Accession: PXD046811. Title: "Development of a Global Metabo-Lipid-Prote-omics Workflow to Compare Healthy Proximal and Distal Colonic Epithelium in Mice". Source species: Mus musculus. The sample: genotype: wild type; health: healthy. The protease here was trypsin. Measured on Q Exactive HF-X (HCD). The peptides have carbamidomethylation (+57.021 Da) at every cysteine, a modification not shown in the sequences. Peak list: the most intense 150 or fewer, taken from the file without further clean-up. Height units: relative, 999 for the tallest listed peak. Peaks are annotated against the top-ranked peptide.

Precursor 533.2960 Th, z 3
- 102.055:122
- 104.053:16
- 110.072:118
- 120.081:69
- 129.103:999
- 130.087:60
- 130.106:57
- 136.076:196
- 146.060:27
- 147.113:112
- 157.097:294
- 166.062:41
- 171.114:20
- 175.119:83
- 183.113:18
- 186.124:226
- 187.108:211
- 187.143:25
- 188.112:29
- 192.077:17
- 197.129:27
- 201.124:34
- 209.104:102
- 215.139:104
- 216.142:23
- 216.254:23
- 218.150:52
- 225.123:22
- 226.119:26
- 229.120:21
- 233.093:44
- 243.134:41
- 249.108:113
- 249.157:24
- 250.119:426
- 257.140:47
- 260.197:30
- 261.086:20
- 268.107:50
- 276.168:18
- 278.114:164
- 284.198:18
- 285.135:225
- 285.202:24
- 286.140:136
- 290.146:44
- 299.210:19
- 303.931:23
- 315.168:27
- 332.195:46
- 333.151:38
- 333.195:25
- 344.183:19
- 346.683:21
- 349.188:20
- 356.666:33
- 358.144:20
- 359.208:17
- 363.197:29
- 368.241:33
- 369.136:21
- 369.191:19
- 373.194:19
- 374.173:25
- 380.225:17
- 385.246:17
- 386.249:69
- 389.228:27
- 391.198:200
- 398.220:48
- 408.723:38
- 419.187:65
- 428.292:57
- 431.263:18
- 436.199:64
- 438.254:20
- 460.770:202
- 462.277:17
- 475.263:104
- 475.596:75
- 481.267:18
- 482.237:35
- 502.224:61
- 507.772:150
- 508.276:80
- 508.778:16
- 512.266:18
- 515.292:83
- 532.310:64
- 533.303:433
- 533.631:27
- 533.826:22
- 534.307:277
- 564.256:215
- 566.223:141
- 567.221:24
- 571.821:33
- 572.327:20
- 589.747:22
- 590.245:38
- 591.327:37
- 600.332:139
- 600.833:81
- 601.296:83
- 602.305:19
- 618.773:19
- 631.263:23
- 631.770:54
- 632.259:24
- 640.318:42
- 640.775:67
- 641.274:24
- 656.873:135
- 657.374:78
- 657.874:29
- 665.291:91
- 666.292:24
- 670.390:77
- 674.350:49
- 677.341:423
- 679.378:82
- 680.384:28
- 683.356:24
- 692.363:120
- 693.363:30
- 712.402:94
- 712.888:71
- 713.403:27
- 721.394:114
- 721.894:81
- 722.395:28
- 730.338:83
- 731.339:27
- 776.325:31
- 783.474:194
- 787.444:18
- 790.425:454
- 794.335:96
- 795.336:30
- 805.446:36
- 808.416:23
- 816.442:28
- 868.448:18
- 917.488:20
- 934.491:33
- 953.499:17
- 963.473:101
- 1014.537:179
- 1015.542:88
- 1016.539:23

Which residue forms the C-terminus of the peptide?
The residue is lysine (K).

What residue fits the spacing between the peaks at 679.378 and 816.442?
A residue mass of 137.059, that of histidine (H), matches the observed gap of 137.064.

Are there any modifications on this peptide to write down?
No modifications to list.

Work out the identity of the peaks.
147.113 is y(1) +K, 218.150 is y(2) +A, 332.195 is y(3) +N, 431.263 is y(4) +V, 679.378 is y(6) +FT, 816.442 is y(7) +H, 408.723 is y(7)++, 917.488 is y(8) +T, 1014.537 is y(9) +P, 507.772 is y(9)++, 571.821 is y(10)++ +K, 600.332 is y(11)++ +G, 656.873 is y(12)++ +L, 438.254 is y(12)+++, 721.394 is y(13)++ +E, 481.267 is y(13)+++, 157.097 is b(2) +GV, 130.087 is y(1)-NH3, 201.124 is y(2)-NH3, 315.168 is y(3)-NH3, 591.327 is y(11)-H2O++, 712.888 is y(13)-NH3++, 129.103 is a(2), 299.210 is internal LGK, 683.356 is internal PTHFTV, 102.055 is imm(E), 110.072 is imm(H), 120.081 is imm(F), 130.106 is a(2) isotope, 508.276 is y(9)++ isotope, 508.778 is y(9)++ 2nd isotope, 572.327 is y(10)++ isotope, 600.833 is y(11)++ isotope, 657.374 is y(12)++ isotope, 657.874 is y(12)++ 2nd isotope, 680.384 is y(6) isotope, 721.894 is y(13)++ isotope, 722.395 is y(13)++ 2nd isotope, 1015.542 is y(9) isotope, 1016.539 is y(9) 2nd isotope

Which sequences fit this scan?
{"GVELGKPTHFTVNAK": "confident, 99%"}